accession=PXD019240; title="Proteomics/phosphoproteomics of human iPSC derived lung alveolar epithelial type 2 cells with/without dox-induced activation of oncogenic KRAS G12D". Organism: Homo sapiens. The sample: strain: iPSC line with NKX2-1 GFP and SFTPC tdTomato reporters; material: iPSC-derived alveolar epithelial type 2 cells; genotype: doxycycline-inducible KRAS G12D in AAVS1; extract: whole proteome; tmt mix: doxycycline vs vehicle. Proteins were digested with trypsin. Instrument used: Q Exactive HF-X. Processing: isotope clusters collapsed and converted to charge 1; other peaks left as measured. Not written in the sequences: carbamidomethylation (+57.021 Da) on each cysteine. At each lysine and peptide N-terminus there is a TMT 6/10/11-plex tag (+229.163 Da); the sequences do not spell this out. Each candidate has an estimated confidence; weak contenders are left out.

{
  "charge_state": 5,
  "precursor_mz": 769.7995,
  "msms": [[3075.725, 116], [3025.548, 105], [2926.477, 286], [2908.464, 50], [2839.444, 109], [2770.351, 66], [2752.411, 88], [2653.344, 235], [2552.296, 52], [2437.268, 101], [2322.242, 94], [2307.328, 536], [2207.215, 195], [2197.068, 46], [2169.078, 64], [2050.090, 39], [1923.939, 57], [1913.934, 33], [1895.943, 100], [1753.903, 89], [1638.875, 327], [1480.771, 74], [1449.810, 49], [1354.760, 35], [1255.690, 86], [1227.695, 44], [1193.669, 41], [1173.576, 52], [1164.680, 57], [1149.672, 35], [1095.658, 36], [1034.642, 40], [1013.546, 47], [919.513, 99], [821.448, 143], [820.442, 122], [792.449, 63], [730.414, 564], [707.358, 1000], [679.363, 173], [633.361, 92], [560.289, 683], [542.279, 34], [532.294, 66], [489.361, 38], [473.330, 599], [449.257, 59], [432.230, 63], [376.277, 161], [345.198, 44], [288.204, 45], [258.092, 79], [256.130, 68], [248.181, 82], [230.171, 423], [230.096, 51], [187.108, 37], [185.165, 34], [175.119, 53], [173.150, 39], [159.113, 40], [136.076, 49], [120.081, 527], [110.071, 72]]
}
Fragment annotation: 376.277 y1+; 473.330 y2+; 633.361 y3+; 730.414 y4+; 1013.546 y6+; 1173.576 y7+; 2207.215 y12+; 2322.242 y13+; 2437.268 y14+; 2552.296 y15+; 2653.344 y16+; 2752.411 y17+; 2839.444 y18+; 2926.477 y19+; 3025.548 y20+; 345.198 b1+; 432.230 b2+; 560.289 b3+; 707.358 b4+; 820.442 b5+; 919.513 b6+; 2908.464 y19-H2O+; 542.279 b3-H2O+; 532.294 a3+; 679.363 a4+; 792.449 a5+; 159.113 internal VS-CO; 187.108 internal VS; 230.096 internal CP-CO; 258.092 internal CP; 120.081 imm. F; 230.171 whole tag
Sequence: DSQFLVSSVTDDDFGKKDCPWPCPK
Chance of being right: 0.99
Calculated monoisotopic mass: 3843.9623 Da; Mass error: -0.3 ppm; Cleavages seen: 19 of 24; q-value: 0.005; Precursor neutral mass: 3843.961 Da; Stretches of unproven order: F14-D18, P20-W21